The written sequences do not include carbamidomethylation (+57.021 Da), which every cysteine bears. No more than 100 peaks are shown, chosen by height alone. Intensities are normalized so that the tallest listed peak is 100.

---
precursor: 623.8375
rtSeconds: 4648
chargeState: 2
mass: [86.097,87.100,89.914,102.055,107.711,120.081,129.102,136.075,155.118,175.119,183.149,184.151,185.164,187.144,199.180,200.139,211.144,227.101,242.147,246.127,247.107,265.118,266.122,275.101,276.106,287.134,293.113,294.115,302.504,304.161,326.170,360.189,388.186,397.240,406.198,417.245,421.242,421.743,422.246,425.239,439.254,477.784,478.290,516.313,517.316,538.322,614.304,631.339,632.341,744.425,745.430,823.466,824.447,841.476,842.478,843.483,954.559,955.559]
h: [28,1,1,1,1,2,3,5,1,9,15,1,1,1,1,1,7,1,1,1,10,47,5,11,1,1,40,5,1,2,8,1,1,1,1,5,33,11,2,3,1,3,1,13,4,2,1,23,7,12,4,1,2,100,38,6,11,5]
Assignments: 86.10: imm. L/I, 87.10: imm. L/I iso1, 102.06: a1, 136.08: imm. Y, 175.12: y1, 183.15: LP-CO internal, 184.15: LP-CO internal iso1, 211.14: LP internal, 265.12: a2, 266.12: a2 iso1, 275.10: b2-H2O, 276.11: b2-H2O iso1, 287.13: y2-NH3, 293.11: b2, 294.12: b2 iso1, 304.16: y2, 326.17: PLD internal, 388.19: b3-H2O, 406.20: b3, 417.25: y3, 421.24: y7^2+, 421.74: y7^2+ iso1, 422.25: y7^2+ iso2, 425.24: PLDV internal, 439.25: LPLD internal, 477.78: y8^2+, 478.29: y8^2+ iso1, 516.31: y4, 517.32: y4 iso1, 538.32: PLDVI internal, 631.34: y5, 632.34: y5 iso1, 744.43: y6, 745.43: y6 iso1, 823.47: y7-H2O, 824.45: y7-NH3, 841.48: y7, 842.48: y7 iso1, 843.48: y7 iso2, 954.56: y8, 955.56: y8 iso1
Assignment: EYLPLDVIER
Confidence: high
Close rivals: none
Chemical formula: C57H91N13O18; Matched intensity: 95%; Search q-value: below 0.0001; Residues whose order the peaks leave open: E1-Y2

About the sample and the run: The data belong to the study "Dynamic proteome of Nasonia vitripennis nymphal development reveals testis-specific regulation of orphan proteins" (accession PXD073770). Species sampled: Nasonia vitripennis. Protease used: trypsin. Recorded on Q Exactive HF.